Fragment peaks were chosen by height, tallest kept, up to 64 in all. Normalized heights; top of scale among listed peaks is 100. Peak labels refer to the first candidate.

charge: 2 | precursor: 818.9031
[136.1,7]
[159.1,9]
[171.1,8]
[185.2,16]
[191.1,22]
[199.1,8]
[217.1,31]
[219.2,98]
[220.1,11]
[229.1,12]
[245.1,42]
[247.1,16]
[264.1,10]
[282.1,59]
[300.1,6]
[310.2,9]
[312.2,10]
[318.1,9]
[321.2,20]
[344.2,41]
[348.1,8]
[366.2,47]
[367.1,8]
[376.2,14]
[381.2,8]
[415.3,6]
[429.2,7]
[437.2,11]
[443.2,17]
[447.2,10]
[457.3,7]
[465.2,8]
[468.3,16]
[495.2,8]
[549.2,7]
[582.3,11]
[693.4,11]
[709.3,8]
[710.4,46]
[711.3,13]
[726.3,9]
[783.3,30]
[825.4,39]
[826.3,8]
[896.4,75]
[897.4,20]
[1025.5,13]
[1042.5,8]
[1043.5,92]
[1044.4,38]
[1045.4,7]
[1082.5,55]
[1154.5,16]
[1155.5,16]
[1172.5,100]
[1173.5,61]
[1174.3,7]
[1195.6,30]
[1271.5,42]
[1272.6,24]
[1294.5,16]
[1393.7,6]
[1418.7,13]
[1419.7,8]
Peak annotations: {"1172.5": "y10", "219.2": "b2", "1043.5": "y9", "896.4": "y8", "1173.5": "y10 13C", "282.1": "y2", "366.2": "b3", "710.4": "y6", "1271.5": "y11", "825.4": "y7", "1044.4": "y9 13C", "1272.6": "y11 13C", "191.1": "a2", "897.4": "y8 13C", "1154.5": "y10-H2O", "468.3": "y4", "185.2": "y1", "1418.7": "y12", "711.3": "y6 13C", "1025.5": "y9-H2O", "437.2": "a4", "582.3": "y5", "447.2": "b4-H2O", "264.1": "y2-H2O", "367.1": "b3 13C", "348.1": "b3-H2O", "381.2": "y3", "465.2": "b4", "826.3": "y7 13C", "1419.7": "y12 13C"}
Matches:
- FAFVEFADQNSVPR(+10) (prob. 99%)
Modified residues: a heavy SILAC label on R14; Chemical formula: C69[13C]6H107N15[15N]4O22; Monoisotopic mass: 1635.7921 Da; Backbone bonds with an ion: 12 of 13; Order not fixed by the main ion series: F1-A2

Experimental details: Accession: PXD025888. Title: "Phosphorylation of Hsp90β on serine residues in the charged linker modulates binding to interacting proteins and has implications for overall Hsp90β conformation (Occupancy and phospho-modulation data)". The analysed material came from Homo sapiens. Recorded on Orbitrap Fusion. Expect fragment mass errors of up to 0.5 m/z.